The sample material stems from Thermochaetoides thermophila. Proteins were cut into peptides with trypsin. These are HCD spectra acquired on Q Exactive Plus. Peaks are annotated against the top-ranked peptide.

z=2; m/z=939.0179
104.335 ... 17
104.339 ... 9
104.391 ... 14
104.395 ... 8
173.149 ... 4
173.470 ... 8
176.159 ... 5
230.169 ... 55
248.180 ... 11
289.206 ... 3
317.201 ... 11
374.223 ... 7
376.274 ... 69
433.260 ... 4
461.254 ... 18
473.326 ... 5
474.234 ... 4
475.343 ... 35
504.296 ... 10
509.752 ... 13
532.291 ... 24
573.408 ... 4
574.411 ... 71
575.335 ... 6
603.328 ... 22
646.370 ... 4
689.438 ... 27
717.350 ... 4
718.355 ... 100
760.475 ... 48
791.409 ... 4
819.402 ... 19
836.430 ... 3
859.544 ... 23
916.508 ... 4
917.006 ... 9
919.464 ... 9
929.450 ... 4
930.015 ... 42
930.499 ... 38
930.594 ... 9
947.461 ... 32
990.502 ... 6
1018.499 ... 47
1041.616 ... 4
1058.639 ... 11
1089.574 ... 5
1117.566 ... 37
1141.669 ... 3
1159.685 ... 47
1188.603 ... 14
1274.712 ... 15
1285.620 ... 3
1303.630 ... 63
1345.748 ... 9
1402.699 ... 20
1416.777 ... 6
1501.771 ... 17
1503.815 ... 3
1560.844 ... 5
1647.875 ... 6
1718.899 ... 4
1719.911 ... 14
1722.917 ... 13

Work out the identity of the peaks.
230.169  tag ion
289.206  a1
317.201  b1
374.223  b2
376.274  y1
433.260  a3
461.254  b3
475.343  y2
504.296  a4
532.291  b4
574.411  y3
575.335  a5
603.328  b5
689.438  y4
718.355  b6
760.475  y5
791.409  a7
819.402  b7
859.544  y6
919.464  a8
929.450  b8-H2O
930.015  prec-H2O++
930.499  prec-NH3++
947.461  b8
990.502  a9
1018.499  b9
1041.616  y8-NH3
1058.639  y8
1089.574  a10
1117.566  b10
1141.669  y9-H2O
1159.685  y9
1188.603  b11
1274.712  y10
1285.620  b12-H2O
1303.630  b12
1345.748  y11
1402.699  b13
1416.777  y12
1501.771  b14
1503.815  y13
1560.844  y14

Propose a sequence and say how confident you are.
{"(tmt)-SGSAADTQAVADVVK(tmt)": "99%"}

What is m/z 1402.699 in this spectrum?
The identity of the m/z 1402.699 peak is b13: the first 13 residues (SGSAADTQAVADV), charge 1+.

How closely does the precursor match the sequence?
Expected m/z 939.0227; deviation -5.1 ppm.

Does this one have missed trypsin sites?
No missed cleavages.